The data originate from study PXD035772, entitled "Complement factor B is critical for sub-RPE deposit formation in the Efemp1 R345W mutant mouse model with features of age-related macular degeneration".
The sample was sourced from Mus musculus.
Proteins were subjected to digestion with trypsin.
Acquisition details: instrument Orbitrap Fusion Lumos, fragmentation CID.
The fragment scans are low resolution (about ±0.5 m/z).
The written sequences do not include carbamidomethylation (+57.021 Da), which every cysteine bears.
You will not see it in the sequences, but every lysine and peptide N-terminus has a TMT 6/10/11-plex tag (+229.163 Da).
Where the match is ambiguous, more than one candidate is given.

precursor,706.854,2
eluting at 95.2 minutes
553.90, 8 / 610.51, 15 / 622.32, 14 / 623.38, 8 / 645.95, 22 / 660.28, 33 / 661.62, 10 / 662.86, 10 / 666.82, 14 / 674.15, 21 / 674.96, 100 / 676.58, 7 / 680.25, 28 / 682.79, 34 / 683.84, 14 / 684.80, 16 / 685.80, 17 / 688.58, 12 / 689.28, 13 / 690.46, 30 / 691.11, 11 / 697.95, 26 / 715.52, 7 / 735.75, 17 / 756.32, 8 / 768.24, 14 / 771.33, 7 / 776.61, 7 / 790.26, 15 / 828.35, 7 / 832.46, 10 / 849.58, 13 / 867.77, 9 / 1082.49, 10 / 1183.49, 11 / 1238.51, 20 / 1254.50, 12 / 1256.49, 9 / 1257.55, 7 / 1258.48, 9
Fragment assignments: y5-NH3+ = 660.28; precursor-H2O++ = 697.95; y6+ = 790.26; b5+ = 849.58; y8+ = 1082.49; b8+ = 1238.51
Candidates, best first:
1. TYELLNCDR (90%)
Modifications: only the fixed ones | Calculated mass: 1411.6969 Da | Backbone bonds with an ion: 4 of 8 | From protein: Ribosomal RNA small subunit methyltransferase NEP1 (Emg1, O35130) | Location: 60-68 | Organism: Mus musculus | Residues whose order the peaks leave open: Y2-E3, N6-D8